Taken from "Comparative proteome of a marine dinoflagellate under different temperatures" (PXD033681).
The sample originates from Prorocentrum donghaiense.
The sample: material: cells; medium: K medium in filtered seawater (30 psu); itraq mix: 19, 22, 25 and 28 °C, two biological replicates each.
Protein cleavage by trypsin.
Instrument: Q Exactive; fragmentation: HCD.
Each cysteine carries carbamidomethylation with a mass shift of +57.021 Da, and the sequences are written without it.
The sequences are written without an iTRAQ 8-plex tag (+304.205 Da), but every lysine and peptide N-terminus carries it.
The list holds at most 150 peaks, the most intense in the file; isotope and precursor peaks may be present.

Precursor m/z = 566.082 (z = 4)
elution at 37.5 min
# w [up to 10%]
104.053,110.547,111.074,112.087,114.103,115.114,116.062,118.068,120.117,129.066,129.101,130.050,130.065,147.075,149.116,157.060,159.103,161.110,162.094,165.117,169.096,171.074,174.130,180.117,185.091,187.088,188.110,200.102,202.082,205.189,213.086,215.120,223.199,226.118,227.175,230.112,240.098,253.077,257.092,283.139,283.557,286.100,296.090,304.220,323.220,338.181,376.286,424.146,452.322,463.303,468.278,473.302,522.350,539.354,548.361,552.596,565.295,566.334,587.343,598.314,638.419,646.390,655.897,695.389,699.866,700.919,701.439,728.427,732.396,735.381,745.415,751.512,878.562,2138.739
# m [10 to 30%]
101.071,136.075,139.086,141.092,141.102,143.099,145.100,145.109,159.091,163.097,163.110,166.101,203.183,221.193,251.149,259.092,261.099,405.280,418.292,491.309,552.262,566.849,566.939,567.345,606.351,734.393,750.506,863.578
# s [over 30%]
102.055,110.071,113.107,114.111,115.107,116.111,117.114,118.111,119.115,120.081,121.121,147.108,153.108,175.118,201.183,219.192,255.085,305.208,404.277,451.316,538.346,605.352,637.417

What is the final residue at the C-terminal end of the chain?
The residue is lysine (K).

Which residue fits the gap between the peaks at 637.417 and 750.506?
A residue mass of 113.084, that of leucine or isoleucine (L/I), matches the observed gap of 113.089.

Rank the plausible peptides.
VSNEQAQTVHLLVSK
Assignment confidence: 0.99

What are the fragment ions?
113.107 tag reporter | 114.111 tag reporter | 404.277 b1 | 110.071 H immonium | 117.114 tag reporter | 116.111 tag reporter | 119.115 tag reporter | 118.111 tag reporter | 115.107 tag reporter | 121.121 tag reporter | 451.316 y1 | 538.346 y2 | 305.208 whole tag | 605.352 b3 | 637.417 y3 | 102.055 E immonium | 750.506 y4 | 606.351 b3 iso1 | 734.393 b4 | 101.071 Q immonium | 491.309 b2 | 863.578 y5 | 405.280 b1 iso1 | 473.302 b2-H2O | 338.181 internal-TVH | 539.354 y2 iso1 | 452.322 y1 iso1 | 376.286 a1 | 587.343 b3-H2O | 655.897 y9-H2O 2+ | 115.114 tag reporter | 111.074 H immonium iso1 | 120.117 tag reporter | 699.866 b10 2+ | 638.419 y3 iso1 | 751.512 y4 iso1 | 114.103 tag reporter

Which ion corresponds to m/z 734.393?
At m/z 734.393 the ion is b4, which denotes the first 4 residues (VSNE), charge 1+.

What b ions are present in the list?
b1, b2, b3, b4 and b10.

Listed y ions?
y1, y2, y3, y4 and y5.

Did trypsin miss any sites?
Count: 0.